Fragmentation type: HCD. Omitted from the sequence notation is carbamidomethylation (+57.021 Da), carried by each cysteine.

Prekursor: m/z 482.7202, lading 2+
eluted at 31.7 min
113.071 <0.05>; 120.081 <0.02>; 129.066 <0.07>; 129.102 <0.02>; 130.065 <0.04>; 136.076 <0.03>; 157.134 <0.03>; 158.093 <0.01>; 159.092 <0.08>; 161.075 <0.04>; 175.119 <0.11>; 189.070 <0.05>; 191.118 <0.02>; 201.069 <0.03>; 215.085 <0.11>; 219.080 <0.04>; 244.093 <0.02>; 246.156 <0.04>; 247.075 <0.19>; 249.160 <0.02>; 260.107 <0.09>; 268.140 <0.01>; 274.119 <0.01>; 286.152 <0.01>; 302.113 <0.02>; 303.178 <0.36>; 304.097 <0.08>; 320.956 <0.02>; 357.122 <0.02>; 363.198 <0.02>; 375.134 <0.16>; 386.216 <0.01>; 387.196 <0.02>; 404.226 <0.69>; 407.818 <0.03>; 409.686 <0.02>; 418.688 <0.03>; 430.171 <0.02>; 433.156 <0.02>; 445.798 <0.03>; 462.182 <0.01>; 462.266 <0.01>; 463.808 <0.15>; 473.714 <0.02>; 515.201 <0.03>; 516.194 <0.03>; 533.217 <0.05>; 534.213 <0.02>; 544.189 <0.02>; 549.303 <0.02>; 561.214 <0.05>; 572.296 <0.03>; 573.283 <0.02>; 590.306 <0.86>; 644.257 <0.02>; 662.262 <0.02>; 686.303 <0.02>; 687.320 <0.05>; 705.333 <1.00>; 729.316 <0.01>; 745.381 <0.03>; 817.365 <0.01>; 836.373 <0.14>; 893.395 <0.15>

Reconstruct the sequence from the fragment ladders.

Neutral precursor mass: 963.426 Da, from m/z 482.7202 at charge 2+.

The y series goes from the C-terminus, and its starting value is water plus a proton (19.018):
y1 175.119: +156.101 = R
y2 246.156: +71.037 = A
y3 303.178: +57.022 = G
y4 404.226: +101.048 = T
y5 590.306: +186.080 = W
y6 705.333: +115.027 = D
y7 836.373: +131.040 = M
y8 893.395: +57.022 = G
The whole peptide (MH+) lies 71.04 above the last y ion, matching A

b fragments, read from the N-terminus, starting with one proton (1.007):
b(n) 129.066: +128.059 = maybe Q, or A + G; order not shown
b(n) 260.107: +131.041 = M
b(n) 375.134: +115.027 = D
b(n) 561.214: +186.080 = W
b(n) 662.262: +101.048 = T
The gap from the last b ion to the whole peptide (MH+, less water) is 284.16, which corresponds to maybe Q + R; order not shown

Result: AGMDWTGAR, 963.423 Da (calculated).

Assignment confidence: 99%
Annotation:
129.066  b2
158.093  y1-NH3
159.092  imm(W)
161.075  internal GM-CO
175.119  y1
189.070  internal GM
219.080  internal MD-CO
246.156  y2
247.075  internal MD
260.107  b3
274.119  internal DW-CO
286.152  y3-NH3
302.113  internal DW
303.178  y3
304.097  internal GMD
357.122  b4-H2O
375.134  b4
386.216  y4-H2O
387.196  y4-NH3
404.226  y4
409.686  y7-H2O++
418.688  y7++
433.156  internal MDW
473.714  precursor-H2O++
533.217  a5
561.214  b5
572.296  y5-H2O
573.283  y5-NH3
590.306  y5
644.257  b6-H2O
662.262  b6
687.320  y6-H2O
705.333  y6
836.373  y7
893.395  y8